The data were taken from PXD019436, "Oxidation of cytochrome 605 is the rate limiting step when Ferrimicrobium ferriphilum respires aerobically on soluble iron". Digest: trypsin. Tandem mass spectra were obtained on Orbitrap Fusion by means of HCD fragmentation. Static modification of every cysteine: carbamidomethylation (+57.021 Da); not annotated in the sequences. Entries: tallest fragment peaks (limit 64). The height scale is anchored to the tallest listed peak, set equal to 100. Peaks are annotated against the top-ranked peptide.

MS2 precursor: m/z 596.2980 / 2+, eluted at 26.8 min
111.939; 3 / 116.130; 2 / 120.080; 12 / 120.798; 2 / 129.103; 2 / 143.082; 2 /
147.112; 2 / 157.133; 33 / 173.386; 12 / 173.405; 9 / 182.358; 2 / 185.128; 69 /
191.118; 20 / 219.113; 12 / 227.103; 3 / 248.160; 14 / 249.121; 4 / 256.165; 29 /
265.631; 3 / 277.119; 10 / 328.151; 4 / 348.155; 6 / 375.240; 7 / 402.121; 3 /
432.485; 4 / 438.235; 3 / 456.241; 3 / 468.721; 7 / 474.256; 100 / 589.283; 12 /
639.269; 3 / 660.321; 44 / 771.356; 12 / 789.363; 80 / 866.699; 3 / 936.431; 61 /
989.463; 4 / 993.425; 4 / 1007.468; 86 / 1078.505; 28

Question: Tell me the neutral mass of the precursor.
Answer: 1190.581 Da, obtained as 2 × (m/z − 1.00728).

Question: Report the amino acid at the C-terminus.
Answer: Lysine, i.e. K.

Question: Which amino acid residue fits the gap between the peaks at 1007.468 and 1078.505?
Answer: The two peaks differ by 71.037; this matches alanine (A), residue mass 71.037.

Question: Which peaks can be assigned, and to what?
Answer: 147.112 (y1 +K) | 248.160 (y2 +T) | 474.256 (y4 +PE) | 589.283 (y5 +D) | 660.321 (y6 +A) | 789.363 (y7 +E) | 936.431 (y8 +F) | 468.721 (y8^2) | 1007.468 (y9 +A) | 1078.505 (y10 +A) | 185.128 (b2 +LA) | 256.165 (b3 +A) | 129.103 (y1-18) | 456.241 (y4-18) | 771.356 (y7-18) | 989.463 (y9-18) | 157.133 (a2) | 143.082 (internal AA) | 191.118 (internal AF-28) | 219.113 (internal AF) | 227.103 (internal PE) | 249.121 (internal FE-28) | 277.119 (internal FE) | 328.151 (internal PET) | 348.155 (internal AFE) | 120.080 (imm. F)

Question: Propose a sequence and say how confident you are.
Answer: LAAFEADPETK (confidence 0.99)

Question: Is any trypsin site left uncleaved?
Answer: No missed sites.

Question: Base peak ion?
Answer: The ion observed at m/z 474.256 is y4. It represents the last 4 residues (PETK), charge 1+.

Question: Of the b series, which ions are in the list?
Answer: b2 and b3.